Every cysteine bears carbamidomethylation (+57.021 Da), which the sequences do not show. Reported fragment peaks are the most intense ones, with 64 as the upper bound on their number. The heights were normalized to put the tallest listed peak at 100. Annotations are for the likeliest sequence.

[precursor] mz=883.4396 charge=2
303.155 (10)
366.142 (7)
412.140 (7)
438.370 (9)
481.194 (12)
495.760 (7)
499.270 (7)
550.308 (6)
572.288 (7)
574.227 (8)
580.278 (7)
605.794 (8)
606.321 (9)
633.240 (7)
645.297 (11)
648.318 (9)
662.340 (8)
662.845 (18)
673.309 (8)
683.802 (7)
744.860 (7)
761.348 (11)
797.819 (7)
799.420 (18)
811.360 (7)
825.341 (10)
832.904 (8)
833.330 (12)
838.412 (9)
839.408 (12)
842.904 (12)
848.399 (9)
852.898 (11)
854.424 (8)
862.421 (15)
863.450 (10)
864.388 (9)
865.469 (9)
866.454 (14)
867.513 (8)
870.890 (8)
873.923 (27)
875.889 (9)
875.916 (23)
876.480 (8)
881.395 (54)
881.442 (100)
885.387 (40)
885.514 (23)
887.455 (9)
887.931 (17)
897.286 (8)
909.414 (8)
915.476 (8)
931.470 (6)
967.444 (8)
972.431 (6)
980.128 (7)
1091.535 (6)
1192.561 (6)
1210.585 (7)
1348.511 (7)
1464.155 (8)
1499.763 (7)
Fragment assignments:
  605.794 y9^2+
  662.340 y10^2+
  799.420 b7
  838.412 y6
  967.444 y7
  1192.561 y9-H2O
  1210.585 y9
Best candidate: VVEDLKDESEQYRR
Probability correct: 90%
Formula: C74H120N22O28 | Intensity explained: 8% | Order not shown by the fragments: V1-D4, K6-D7, S9-R14

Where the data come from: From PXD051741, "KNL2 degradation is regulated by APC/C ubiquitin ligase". The sample was taken from Arabidopsis thaliana. The digest was prepared with trypsin. The spectra were recorded on maXis.